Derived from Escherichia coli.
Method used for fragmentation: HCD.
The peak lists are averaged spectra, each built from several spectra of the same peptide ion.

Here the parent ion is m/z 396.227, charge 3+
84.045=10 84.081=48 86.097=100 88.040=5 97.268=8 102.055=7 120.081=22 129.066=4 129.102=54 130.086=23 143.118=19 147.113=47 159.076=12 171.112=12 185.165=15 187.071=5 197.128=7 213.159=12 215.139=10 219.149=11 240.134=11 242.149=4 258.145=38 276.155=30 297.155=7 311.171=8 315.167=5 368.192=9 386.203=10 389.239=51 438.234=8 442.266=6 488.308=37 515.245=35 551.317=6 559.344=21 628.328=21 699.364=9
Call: DAKAELAVLEK
Probability: 0.99
Modified residues: none | Organism: Escherichia coli | Order taken from the database: D1-A2
Peak identities: 84.045: Imm-E-H2O, 84.081: Imm-K-NH3, 86.097: Imm-L/I, 88.040: a_1, 102.055: Imm-E, 129.102: y_1-H2O, 130.086: y_1-NH3, 143.118: int AV-CO, 147.113: y_1, 159.076: a_2, 171.112: int AV, 185.165: int VL-CO, 187.071: b_2, 213.159: int VL, 258.145: y_2-H2O, 276.155: y_2, 297.155: b_3-H2O, 315.167: b_3, 368.192: b_4-H2O, 386.203: b_4, 389.239: y_3, 442.266: int KAEL, 488.308: y_4, 515.245: b_5, 559.344: y_5, 628.328: b_6, 699.364: b_7